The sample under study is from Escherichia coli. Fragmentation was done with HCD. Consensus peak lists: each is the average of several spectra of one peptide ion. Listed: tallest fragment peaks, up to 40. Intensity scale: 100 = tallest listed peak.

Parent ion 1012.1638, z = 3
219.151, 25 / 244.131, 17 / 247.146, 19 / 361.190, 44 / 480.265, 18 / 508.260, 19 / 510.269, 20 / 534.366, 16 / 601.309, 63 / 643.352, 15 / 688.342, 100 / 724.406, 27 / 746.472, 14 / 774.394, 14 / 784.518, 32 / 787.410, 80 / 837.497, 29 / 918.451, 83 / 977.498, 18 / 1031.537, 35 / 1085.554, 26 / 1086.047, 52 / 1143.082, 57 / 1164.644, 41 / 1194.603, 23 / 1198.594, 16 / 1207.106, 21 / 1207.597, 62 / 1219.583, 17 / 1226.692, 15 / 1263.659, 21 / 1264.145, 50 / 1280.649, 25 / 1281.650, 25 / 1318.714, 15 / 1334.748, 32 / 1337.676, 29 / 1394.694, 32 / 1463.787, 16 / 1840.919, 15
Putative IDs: {"VFNFIEN(+0.98)PYRPVTFDYLMVSPQNSR": 0.99}
Modifications: deamidation on N7
Formula: C140H204N34O40S
Matched intensity: 70%
Source protein: Polyphosphate kinase (ppk, P0A7B1)
Species: Escherichia coli
Order not fixed by the main ion series: V1-F2, P8-R10, P11-D15, P21-R25
Annotated peaks:
m/z 601.309: y5
m/z 688.342: y6
m/z 787.410: y7
m/z 918.451: y8
m/z 1031.537: y9
m/z 1194.603: y10
m/z 1085.554: y18(2+)
m/z 1143.082: y19(2+)
m/z 1207.597: y20(2+)
m/z 1264.145: y21(2+)
m/z 1337.676: y22(2+)
m/z 1394.694: y23(2+)
m/z 247.146: b2
m/z 361.190: b3
m/z 508.260: b4
m/z 1281.650: b10
m/z 1840.919: b15
m/z 1198.594: y20-H2O(2+)
m/z 1263.659: b10-H2O
m/z 219.151: a2
m/z 480.265: a4
m/z 1086.047: y18(2+) iso1